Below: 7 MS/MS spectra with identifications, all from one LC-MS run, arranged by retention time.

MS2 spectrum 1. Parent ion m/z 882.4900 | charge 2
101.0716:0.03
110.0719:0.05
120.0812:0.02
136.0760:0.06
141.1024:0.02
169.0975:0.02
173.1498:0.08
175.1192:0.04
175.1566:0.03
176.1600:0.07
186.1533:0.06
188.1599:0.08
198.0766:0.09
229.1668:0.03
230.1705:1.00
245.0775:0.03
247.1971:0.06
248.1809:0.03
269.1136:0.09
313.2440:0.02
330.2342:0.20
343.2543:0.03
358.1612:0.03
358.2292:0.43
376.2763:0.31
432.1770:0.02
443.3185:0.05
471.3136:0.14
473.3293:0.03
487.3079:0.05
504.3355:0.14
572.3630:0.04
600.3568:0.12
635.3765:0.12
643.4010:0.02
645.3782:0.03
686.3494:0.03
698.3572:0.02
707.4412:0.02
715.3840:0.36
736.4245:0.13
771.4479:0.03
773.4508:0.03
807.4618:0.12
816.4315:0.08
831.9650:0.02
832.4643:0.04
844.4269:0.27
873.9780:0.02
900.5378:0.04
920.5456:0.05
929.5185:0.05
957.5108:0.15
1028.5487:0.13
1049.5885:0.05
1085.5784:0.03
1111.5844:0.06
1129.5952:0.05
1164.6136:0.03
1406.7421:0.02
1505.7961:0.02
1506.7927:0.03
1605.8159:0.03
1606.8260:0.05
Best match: [TMT6plex]-QLEDELATMQK[TMT6plex], probability 99%
PTMs: a TMT 6/10/11-plex tag on the N-terminus and a TMT 6/10/11-plex tag on K11 | Molecular formula: C70[13C]8H132N16[15N]2O25S
Peak labels:
101.0716:0.03 <Imm-Q>
110.0719:0.05 <?>
120.0812:0.02 <?>
136.0760:0.06 <?>
141.1024:0.02 <?>
169.0975:0.02 <?>
173.1498:0.08 <?>
175.1192:0.04 <?>
175.1566:0.03 <?>
176.1600:0.07 <?>
186.1533:0.06 <?>
188.1599:0.08 <?>
198.0766:0.09 <?>
229.1668:0.03 <?>
230.1705:1.00 <intact tag>
245.0775:0.03 <int ED>
247.1971:0.06 <?>
248.1809:0.03 <?>
269.1136:0.09 <?>
313.2440:0.02 <?>
330.2342:0.20 <a_1>
343.2543:0.03 <?>
358.1612:0.03 <int LED>
358.2292:0.43 <b_1>
376.2763:0.31 <y_1>
432.1770:0.02 <?>
443.3185:0.05 <a_2>
471.3136:0.14 <b_2>
473.3293:0.03 <?>
487.3079:0.05 <y_2-NH3>
504.3355:0.14 <y_2>
572.3630:0.04 <a_3>
600.3568:0.12 <b_3>
635.3765:0.12 <y_3>
643.4010:0.02 <?>
645.3782:0.03 <?>
686.3494:0.03 <?>
698.3572:0.02 <b_4-NH3>
707.4412:0.02 <?>
715.3840:0.36 <b_4>
736.4245:0.13 <y_4>
771.4479:0.03 <?>
773.4508:0.03 <?>
807.4618:0.12 <y_5>
816.4315:0.08 <a_5>
831.9650:0.02 <?>
832.4643:0.04 <?>
844.4269:0.27 <b_5>
873.9780:0.02 <precursor-NH3++>
900.5378:0.04 <?>
920.5456:0.05 <y_6>
929.5185:0.05 <a_6>
957.5108:0.15 <b_6>
1028.5487:0.13 <b_7>
1049.5885:0.05 <y_7>
1085.5784:0.03 <?>
1111.5844:0.06 <b_8-H2O>
1129.5952:0.05 <b_8>
1164.6136:0.03 <y_8>
1406.7421:0.02 <y_10>
1505.7961:0.02 <?>
1506.7927:0.03 <?>
1605.8159:0.03 <?>
1606.8260:0.05 <?>

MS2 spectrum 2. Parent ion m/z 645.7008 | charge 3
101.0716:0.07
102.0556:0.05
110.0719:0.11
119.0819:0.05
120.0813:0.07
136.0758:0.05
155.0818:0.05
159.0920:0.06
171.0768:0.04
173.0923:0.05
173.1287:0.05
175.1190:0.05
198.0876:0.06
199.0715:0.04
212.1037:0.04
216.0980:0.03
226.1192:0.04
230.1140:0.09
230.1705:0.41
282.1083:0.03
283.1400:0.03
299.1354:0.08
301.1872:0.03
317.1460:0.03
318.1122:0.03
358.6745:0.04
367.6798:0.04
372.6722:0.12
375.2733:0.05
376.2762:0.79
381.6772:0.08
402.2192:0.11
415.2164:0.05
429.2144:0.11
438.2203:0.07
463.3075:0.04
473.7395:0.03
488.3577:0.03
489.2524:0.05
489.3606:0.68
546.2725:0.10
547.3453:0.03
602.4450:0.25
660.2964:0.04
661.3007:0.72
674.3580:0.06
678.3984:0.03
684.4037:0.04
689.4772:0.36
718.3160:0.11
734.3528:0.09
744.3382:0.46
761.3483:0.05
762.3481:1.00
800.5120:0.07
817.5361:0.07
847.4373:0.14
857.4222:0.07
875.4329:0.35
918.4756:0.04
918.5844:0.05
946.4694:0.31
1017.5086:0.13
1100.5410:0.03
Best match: [TMT6plex]-GDSGDTLAATQSLLK[TMT6plex], probability 99%
PTMs: a TMT 6/10/11-plex tag on the N-terminus and a TMT 6/10/11-plex tag on K15 | Molecular formula: C77[13C]8H145N19[15N]2O29
Peak labels:
101.0716:0.07 <Imm-Q>
102.0556:0.05 <?>
110.0719:0.11 <?>
119.0819:0.05 <?>
120.0813:0.07 <?>
136.0758:0.05 <?>
155.0818:0.05 <int AT-H2O>
159.0920:0.06 <?>
171.0768:0.04 <?>
173.0923:0.05 <int AT>
173.1287:0.05 <?>
175.1190:0.05 <?>
198.0876:0.06 <int QS-H2O>
199.0715:0.04 <?>
212.1037:0.04 <int TQ-H2O>
216.0980:0.03 <int QS>
226.1192:0.04 <?>
230.1140:0.09 <int TQ>
230.1705:0.41 <intact tag>
282.1083:0.03 <?>
283.1400:0.03 <?>
299.1354:0.08 <int TQS-H2O>
301.1872:0.03 <?>
317.1460:0.03 <int TQS>
318.1122:0.03 <?>
358.6745:0.04 <?>
367.6798:0.04 <?>
372.6722:0.12 <?>
375.2733:0.05 <?>
376.2762:0.79 <y_1>
381.6772:0.08 <?>
402.2192:0.11 <b_2>
415.2164:0.05 <?>
429.2144:0.11 <?>
438.2203:0.07 <?>
463.3075:0.04 <?>
473.7395:0.03 <?>
488.3577:0.03 <?>
489.2524:0.05 <b_3>
489.3606:0.68 <y_2>
546.2725:0.10 <b_4>
547.3453:0.03 <?>
602.4450:0.25 <y_3>
660.2964:0.04 <?>
661.3007:0.72 <b_5>
674.3580:0.06 <?>
678.3984:0.03 <?>
684.4037:0.04 <?>
689.4772:0.36 <y_4>
718.3160:0.11 <?>
734.3528:0.09 <a_6>
744.3382:0.46 <b_6-H2O>
761.3483:0.05 <?>
762.3481:1.00 <b_6>
800.5120:0.07 <y_5-NH3>
817.5361:0.07 <y_5>
847.4373:0.14 <a_7>
857.4222:0.07 <b_7-H2O>
875.4329:0.35 <b_7>
918.4756:0.04 <a_8>
918.5844:0.05 <y_6>
946.4694:0.31 <b_8>
1017.5086:0.13 <b_9>
1100.5410:0.03 <b_10-H2O>

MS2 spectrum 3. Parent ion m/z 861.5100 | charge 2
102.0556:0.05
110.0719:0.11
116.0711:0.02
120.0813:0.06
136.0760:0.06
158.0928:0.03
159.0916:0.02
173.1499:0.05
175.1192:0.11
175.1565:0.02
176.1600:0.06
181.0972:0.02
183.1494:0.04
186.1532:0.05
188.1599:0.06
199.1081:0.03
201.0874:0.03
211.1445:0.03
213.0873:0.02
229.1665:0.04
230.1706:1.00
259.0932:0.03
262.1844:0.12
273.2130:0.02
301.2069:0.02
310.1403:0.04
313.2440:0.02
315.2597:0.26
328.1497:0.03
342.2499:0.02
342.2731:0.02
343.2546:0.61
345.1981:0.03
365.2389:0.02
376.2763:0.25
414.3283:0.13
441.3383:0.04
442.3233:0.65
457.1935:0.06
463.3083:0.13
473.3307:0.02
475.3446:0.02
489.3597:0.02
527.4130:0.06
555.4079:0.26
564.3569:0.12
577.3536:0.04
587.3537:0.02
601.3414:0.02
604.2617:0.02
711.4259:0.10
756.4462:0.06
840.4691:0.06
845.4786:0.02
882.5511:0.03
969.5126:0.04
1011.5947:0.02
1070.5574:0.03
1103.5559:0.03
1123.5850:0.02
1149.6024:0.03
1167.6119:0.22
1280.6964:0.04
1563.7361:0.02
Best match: [TMT6plex]-LVLPTEEFTSK[TMT6plex], probability 99%
PTMs: a TMT 6/10/11-plex tag on the N-terminus and a TMT 6/10/11-plex tag on K11 | Molecular formula: C74[13C]8H134N14[15N]2O23
Peak labels:
102.0556:0.05 <Imm-E>
110.0719:0.11 <?>
116.0711:0.02 <?>
120.0813:0.06 <Imm-F>
136.0760:0.06 <?>
158.0928:0.03 <?>
159.0916:0.02 <?>
173.1499:0.05 <?>
175.1192:0.11 <?>
175.1565:0.02 <?>
176.1600:0.06 <?>
181.0972:0.02 <int PT-H2O>
183.1494:0.04 <int LP-CO>
186.1532:0.05 <?>
188.1599:0.06 <?>
199.1081:0.03 <int PT>
201.0874:0.03 <?>
211.1445:0.03 <int LP>
213.0873:0.02 <?>
229.1665:0.04 <?>
230.1706:1.00 <intact tag>
259.0932:0.03 <int EE>
262.1844:0.12 <?>
273.2130:0.02 <?>
301.2069:0.02 <?>
310.1403:0.04 <int PTE-H2O>
313.2440:0.02 <?>
315.2597:0.26 <a_1>
328.1497:0.03 <int PTE>
342.2499:0.02 <?>
342.2731:0.02 <?>
343.2546:0.61 <b_1>
345.1981:0.03 <?>
365.2389:0.02 <?>
376.2763:0.25 <y_1>
414.3283:0.13 <a_2>
441.3383:0.04 <?>
442.3233:0.65 <b_2>
457.1935:0.06 <int PTEE>
463.3083:0.13 <y_2>
473.3307:0.02 <?>
475.3446:0.02 <?>
489.3597:0.02 <?>
527.4130:0.06 <a_3>
555.4079:0.26 <b_3>
564.3569:0.12 <y_3>
577.3536:0.04 <?>
587.3537:0.02 <?>
601.3414:0.02 <?>
604.2617:0.02 <int PTEEF>
711.4259:0.10 <y_4>
756.4462:0.06 <?>
840.4691:0.06 <y_5>
845.4786:0.02 <?>
882.5511:0.03 <b_6>
969.5126:0.04 <y_6>
1011.5947:0.02 <b_7>
1070.5574:0.03 <y_7>
1103.5559:0.03 <?>
1123.5850:0.02 <?>
1149.6024:0.03 <y_8-H2O>
1167.6119:0.22 <y_8>
1280.6964:0.04 <y_9>
1563.7361:0.02 <?>

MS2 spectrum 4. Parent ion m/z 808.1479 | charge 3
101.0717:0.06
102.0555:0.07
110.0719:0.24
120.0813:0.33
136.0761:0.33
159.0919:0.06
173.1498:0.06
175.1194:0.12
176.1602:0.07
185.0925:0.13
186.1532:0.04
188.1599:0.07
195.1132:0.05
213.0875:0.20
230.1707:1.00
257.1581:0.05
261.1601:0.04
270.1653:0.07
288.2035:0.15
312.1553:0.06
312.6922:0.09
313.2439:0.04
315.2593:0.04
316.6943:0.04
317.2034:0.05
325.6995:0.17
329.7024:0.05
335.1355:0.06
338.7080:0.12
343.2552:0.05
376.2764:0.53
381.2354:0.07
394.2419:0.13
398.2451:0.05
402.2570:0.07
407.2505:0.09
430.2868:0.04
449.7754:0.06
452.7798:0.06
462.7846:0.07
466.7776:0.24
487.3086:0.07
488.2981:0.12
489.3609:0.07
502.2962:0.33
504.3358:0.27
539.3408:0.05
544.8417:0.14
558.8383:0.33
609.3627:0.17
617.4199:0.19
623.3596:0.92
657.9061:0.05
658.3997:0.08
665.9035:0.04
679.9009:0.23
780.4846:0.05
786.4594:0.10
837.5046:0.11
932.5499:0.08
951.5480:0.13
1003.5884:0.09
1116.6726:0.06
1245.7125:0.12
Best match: [TMT6plex]-SK[TMT6plex]EEALELINGYIQK[TMT6plex], probability 99%
PTMs: a TMT 6/10/11-plex tag on the N-terminus, a TMT 6/10/11-plex tag on K2 and a TMT 6/10/11-plex tag on K15 | Molecular formula: C101[13C]12H187N22[15N]3O32
Peak labels:
101.0717:0.06 <Imm-Q>
102.0555:0.07 <Imm-E>
110.0719:0.24 <?>
120.0813:0.33 <?>
136.0761:0.33 <Imm-Y>
159.0919:0.06 <?>
173.1498:0.06 <?>
175.1194:0.12 <?>
176.1602:0.07 <?>
185.0925:0.13 <?>
186.1532:0.04 <?>
188.1599:0.07 <?>
195.1132:0.05 <?>
213.0875:0.20 <?>
230.1707:1.00 <intact tag>
257.1581:0.05 <?>
261.1601:0.04 <?>
270.1653:0.07 <?>
288.2035:0.15 <?>
312.1553:0.06 <?>
312.6922:0.09 <?>
313.2439:0.04 <?>
315.2593:0.04 <?>
316.6943:0.04 <?>
317.2034:0.05 <b_1>
325.6995:0.17 <?>
329.7024:0.05 <?>
335.1355:0.06 <int NGY>
338.7080:0.12 <?>
343.2552:0.05 <?>
376.2764:0.53 <y_1>
381.2354:0.07 <?>
394.2419:0.13 <?>
398.2451:0.05 <?>
402.2570:0.07 <b_3++>
407.2505:0.09 <?>
430.2868:0.04 <?>
449.7754:0.06 <?>
452.7798:0.06 <?>
462.7846:0.07 <?>
466.7776:0.24 <b_4++>
487.3086:0.07 <y_2-NH3>
488.2981:0.12 <?>
489.3609:0.07 <?>
502.2962:0.33 <b_5++>
504.3358:0.27 <y_2>
539.3408:0.05 <?>
544.8417:0.14 <?>
558.8383:0.33 <b_6++>
609.3627:0.17 <?>
617.4199:0.19 <y_3>
623.3596:0.92 <b_7++>
657.9061:0.05 <?>
658.3997:0.08 <?>
665.9035:0.04 <?>
679.9009:0.23 <b_8++>
780.4846:0.05 <y_4>
786.4594:0.10 <?>
837.5046:0.11 <y_5>
932.5499:0.08 <b_4>
951.5480:0.13 <y_6>
1003.5884:0.09 <b_5>
1116.6726:0.06 <b_6>
1245.7125:0.12 <b_7>

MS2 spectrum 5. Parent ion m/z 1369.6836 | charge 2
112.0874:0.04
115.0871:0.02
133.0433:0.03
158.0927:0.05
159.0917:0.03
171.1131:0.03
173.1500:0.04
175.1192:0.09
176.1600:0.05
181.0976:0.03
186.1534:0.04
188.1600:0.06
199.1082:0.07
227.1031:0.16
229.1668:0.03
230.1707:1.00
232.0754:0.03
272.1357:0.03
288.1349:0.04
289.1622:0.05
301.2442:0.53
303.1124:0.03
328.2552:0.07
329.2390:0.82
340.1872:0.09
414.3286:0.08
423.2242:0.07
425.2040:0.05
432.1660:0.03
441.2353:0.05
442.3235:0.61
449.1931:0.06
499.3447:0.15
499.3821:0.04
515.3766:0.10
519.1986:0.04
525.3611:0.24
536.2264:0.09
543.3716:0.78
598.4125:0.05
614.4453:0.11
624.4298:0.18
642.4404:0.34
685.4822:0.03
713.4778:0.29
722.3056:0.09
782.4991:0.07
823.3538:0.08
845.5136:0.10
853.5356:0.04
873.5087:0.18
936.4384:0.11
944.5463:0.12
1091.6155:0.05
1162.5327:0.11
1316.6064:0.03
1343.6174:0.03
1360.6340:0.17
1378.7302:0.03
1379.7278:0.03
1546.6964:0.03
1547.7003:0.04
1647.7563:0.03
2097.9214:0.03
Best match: [TMT6plex]-VLTVAC[Carbamidomethyl]AFTGEPTPEITWSC[Carbamidomethyl]GGR, probability 99%
PTMs: a TMT 6/10/11-plex tag on the N-terminus, carbamidomethylation on C6 and carbamidomethylation on C20 | Molecular formula: C117[13C]4H189N30[15N]O37S2
Peak labels:
112.0874:0.04 <Imm-R-NH3>
115.0871:0.02 <?>
133.0433:0.03 <Imm-C(cam)>
158.0927:0.05 <y_1-NH3>
159.0917:0.03 <Imm-W>
171.1131:0.03 <int VA>
173.1500:0.04 <?>
175.1192:0.09 <y_1>
176.1600:0.05 <?>
181.0976:0.03 <int PT-H2O>
186.1534:0.04 <?>
188.1600:0.06 <?>
199.1082:0.07 <int PT>
227.1031:0.16 <int EP>
229.1668:0.03 <?>
230.1707:1.00 <intact tag>
232.0754:0.03 <int AC[Carbamidomethyl]>
272.1357:0.03 <y_3-NH3>
288.1349:0.04 <int TW>
289.1622:0.05 <y_3>
301.2442:0.53 <a_1>
303.1124:0.03 <int AC[Carbamidomethyl]A>
328.2552:0.07 <?>
329.2390:0.82 <b_1>
340.1872:0.09 <int PEI>
414.3286:0.08 <a_2>
423.2242:0.07 <?>
425.2040:0.05 <int EPTP>
432.1660:0.03 <y_4-NH3>
441.2353:0.05 <int TPEI>
442.3235:0.61 <b_2>
449.1931:0.06 <y_4>
499.3447:0.15 <?>
499.3821:0.04 <?>
515.3766:0.10 <a_3>
519.1986:0.04 <y_5-NH3>
525.3611:0.24 <b_3-H2O>
536.2264:0.09 <y_5>
543.3716:0.78 <b_3>
598.4125:0.05 <?>
614.4453:0.11 <a_4>
624.4298:0.18 <b_4-H2O>
642.4404:0.34 <b_4>
685.4822:0.03 <a_5>
713.4778:0.29 <b_5>
722.3056:0.09 <y_6>
782.4991:0.07 <?>
823.3538:0.08 <y_7>
845.5136:0.10 <a_6>
853.5356:0.04 <?>
873.5087:0.18 <b_6>
936.4384:0.11 <y_8>
944.5463:0.12 <b_7>
1091.6155:0.05 <b_8>
1162.5327:0.11 <y_10>
1316.6064:0.03 <?>
1343.6174:0.03 <y_12-NH3>
1360.6340:0.17 <y_12>
1378.7302:0.03 <b_11>
1379.7278:0.03 <b_11 iso1>
1546.6964:0.03 <y_14>
1547.7003:0.04 <y_14 iso1>
1647.7563:0.03 <y_15>
2097.9214:0.03 <?>

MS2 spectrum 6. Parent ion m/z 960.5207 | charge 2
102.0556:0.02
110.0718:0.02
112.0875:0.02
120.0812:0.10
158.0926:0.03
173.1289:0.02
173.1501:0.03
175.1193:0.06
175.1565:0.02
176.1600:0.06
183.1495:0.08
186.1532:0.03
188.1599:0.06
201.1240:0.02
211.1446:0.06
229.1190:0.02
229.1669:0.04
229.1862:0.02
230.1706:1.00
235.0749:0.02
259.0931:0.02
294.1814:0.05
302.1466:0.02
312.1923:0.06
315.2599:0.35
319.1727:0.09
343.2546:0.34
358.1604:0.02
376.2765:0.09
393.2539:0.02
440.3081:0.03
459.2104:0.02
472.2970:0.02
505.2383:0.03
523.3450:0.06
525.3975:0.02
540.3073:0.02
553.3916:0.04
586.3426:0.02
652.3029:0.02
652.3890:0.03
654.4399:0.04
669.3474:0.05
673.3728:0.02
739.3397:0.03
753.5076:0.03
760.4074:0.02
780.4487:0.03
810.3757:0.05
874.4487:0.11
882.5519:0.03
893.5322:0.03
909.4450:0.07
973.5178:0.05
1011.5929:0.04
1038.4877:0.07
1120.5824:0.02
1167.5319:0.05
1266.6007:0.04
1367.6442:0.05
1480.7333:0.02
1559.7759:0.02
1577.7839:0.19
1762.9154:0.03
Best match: [TMT6plex]-LPLTVEEVASFGEGSR, probability 99%
PTMs: a TMT 6/10/11-plex tag on the N-terminus | Molecular formula: C82[13C]4H139N20[15N]O28
Peak labels:
102.0556:0.02 <Imm-E>
110.0718:0.02 <?>
112.0875:0.02 <Imm-R-NH3>
120.0812:0.10 <Imm-F>
158.0926:0.03 <y_1-NH3>
173.1289:0.02 <int TV-CO>
173.1501:0.03 <?>
175.1193:0.06 <y_1>
175.1565:0.02 <?>
176.1600:0.06 <?>
183.1495:0.08 <int PL-CO>
186.1532:0.03 <?>
188.1599:0.06 <?>
201.1240:0.02 <int TV>
211.1446:0.06 <int PL>
229.1190:0.02 <int VE>
229.1669:0.04 <?>
229.1862:0.02 <?>
230.1706:1.00 <intact tag>
235.0749:0.02 <?>
259.0931:0.02 <int EE>
294.1814:0.05 <int PLT-H2O>
302.1466:0.02 <y_3-NH3>
312.1923:0.06 <int PLT>
315.2599:0.35 <a_1>
319.1727:0.09 <y_3>
343.2546:0.34 <b_1>
358.1604:0.02 <int VEE>
376.2765:0.09 <?>
393.2539:0.02 <?>
440.3081:0.03 <b_2>
459.2104:0.02 <int TVEE>
472.2970:0.02 <?>
505.2383:0.03 <y_5>
523.3450:0.06 <?>
525.3975:0.02 <a_3>
540.3073:0.02 <int PLTVE>
553.3916:0.04 <b_3>
586.3426:0.02 <?>
652.3029:0.02 <y_6>
652.3890:0.03 <?>
654.4399:0.04 <b_4>
669.3474:0.05 <int PLTVEE>
673.3728:0.02 <?>
739.3397:0.03 <y_7>
753.5076:0.03 <b_5>
760.4074:0.02 <?>
780.4487:0.03 <?>
810.3757:0.05 <y_8>
874.4487:0.11 <?>
882.5519:0.03 <b_6>
893.5322:0.03 <?>
909.4450:0.07 <y_9>
973.5178:0.05 <?>
1011.5929:0.04 <b_7>
1038.4877:0.07 <y_10>
1120.5824:0.02 <?>
1167.5319:0.05 <y_11>
1266.6007:0.04 <y_12>
1367.6442:0.05 <y_13>
1480.7333:0.02 <y_14>
1559.7759:0.02 <y_15-H2O>
1577.7839:0.19 <y_15>
1762.9154:0.03 <?>
Another precursor seems to contribute: [TMT6plex]-IEGGSSNVFSM[Oxidation]FEQTQIQEFK[TMT6plex] (3+, m/z 960.82): y_1 376.2765, b_2 472.2970, y_2 523.3450, b_4 586.3426, y_3 652.3890, b_5 673.3728, b_6 760.4074, y_4 780.4487, b_7 874.4487, y_5 893.5322, b_8 973.5178, b_9 1120.5824

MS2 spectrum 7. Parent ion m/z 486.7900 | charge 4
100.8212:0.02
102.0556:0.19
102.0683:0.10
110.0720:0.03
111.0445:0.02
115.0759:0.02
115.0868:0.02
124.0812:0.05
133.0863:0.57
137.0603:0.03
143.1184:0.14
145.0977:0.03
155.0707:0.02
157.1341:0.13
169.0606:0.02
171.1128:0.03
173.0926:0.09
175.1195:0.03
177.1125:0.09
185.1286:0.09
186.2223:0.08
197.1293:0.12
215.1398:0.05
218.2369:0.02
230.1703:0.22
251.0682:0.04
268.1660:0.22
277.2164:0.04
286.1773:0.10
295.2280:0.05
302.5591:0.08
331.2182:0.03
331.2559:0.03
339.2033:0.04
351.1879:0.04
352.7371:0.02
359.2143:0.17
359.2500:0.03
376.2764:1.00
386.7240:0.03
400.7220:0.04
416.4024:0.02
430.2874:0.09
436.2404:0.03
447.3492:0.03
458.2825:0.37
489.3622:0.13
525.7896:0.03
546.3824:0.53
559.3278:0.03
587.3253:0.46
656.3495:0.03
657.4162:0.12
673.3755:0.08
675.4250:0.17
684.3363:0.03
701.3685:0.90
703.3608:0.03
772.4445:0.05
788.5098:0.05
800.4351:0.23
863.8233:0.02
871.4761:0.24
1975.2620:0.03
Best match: [TMT6plex]-EVENVAITALEGLK[TMT6plex], probability 90%
PTMs: a TMT 6/10/11-plex tag on the N-terminus and a TMT 6/10/11-plex tag on K14 | Molecular formula: C81[13C]8H152N18[15N]2O27
Peak labels:
100.8212:0.02 <?>
102.0556:0.19 <Imm-E>
102.0683:0.10 <?>
110.0720:0.03 <?>
111.0445:0.02 <?>
115.0759:0.02 <?>
115.0868:0.02 <?>
124.0812:0.05 <?>
133.0863:0.57 <?>
137.0603:0.03 <?>
143.1184:0.14 <int VA-CO>
145.0977:0.03 <int TA-CO>
155.0707:0.02 <?>
157.1341:0.13 <int AI-CO>
169.0606:0.02 <?>
171.1128:0.03 <int VA>
173.0926:0.09 <int TA>
175.1195:0.03 <?>
177.1125:0.09 <?>
185.1286:0.09 <int AI>
186.2223:0.08 <?>
197.1293:0.12 <int IT-H2O>
215.1398:0.05 <int IT>
218.2369:0.02 <?>
230.1703:0.22 <intact tag>
251.0682:0.04 <?>
268.1660:0.22 <int AIT-H2O>
277.2164:0.04 <?>
286.1773:0.10 <int AIT>
295.2280:0.05 <?>
302.5591:0.08 <?>
331.2182:0.03 <a_1>
331.2559:0.03 <?>
339.2033:0.04 <?>
351.1879:0.04 <?>
352.7371:0.02 <?>
359.2143:0.17 <b_1>
359.2500:0.03 <y_1-NH3>
376.2764:1.00 <y_1>
386.7240:0.03 <?>
400.7220:0.04 <?>
416.4024:0.02 <?>
430.2874:0.09 <a_2>
436.2404:0.03 <?>
447.3492:0.03 <?>
458.2825:0.37 <b_2>
489.3622:0.13 <y_2>
525.7896:0.03 <?>
546.3824:0.53 <y_3>
559.3278:0.03 <a_3>
587.3253:0.46 <b_3>
656.3495:0.03 <?>
657.4162:0.12 <y_4-H2O>
673.3755:0.08 <a_4>
675.4250:0.17 <y_4>
684.3363:0.03 <b_4-NH3>
701.3685:0.90 <b_4>
703.3608:0.03 <?>
772.4445:0.05 <a_5>
788.5098:0.05 <y_5>
800.4351:0.23 <b_5>
863.8233:0.02 <?>
871.4761:0.24 <b_6>
1975.2620:0.03 <?>

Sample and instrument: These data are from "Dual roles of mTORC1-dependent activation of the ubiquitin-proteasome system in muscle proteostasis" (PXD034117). Taxonomy: Mus musculus. Recorded for this sample: material: skeletal muscle. The protein sample was treated with trypsin for digestion. Instrument: Q Exactive HF.